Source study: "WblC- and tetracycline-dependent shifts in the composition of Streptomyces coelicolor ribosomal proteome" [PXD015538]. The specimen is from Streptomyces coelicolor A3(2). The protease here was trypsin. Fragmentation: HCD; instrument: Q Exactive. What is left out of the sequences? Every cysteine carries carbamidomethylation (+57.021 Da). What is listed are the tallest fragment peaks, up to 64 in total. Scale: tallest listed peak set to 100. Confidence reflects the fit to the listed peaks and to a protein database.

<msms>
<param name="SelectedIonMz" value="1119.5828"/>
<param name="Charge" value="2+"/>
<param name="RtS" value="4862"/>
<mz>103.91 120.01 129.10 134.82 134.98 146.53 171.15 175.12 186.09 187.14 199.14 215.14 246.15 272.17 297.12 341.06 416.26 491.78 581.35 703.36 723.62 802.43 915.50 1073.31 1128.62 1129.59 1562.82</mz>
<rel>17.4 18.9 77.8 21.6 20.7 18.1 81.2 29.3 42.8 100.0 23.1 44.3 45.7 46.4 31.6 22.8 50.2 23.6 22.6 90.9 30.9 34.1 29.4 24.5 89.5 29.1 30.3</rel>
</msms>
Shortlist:
  TLADFKDGYVNVLVATDVAAR [0.90]
Chemical formula: C100H160N26O32 | Theoretical neutral mass: 2237.1692 Da | Error: -8.1 ppm | Explained intensity: 47% | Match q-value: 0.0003 | Species: Streptomyces coelicolor | Observed mass: 2237.151 Da
Peak annotations:
175.12 y1
187.14 a2
215.14 b2
246.15 y2
416.26 y4
703.36 y7
802.43 y8
1128.62 y11
1562.82 y15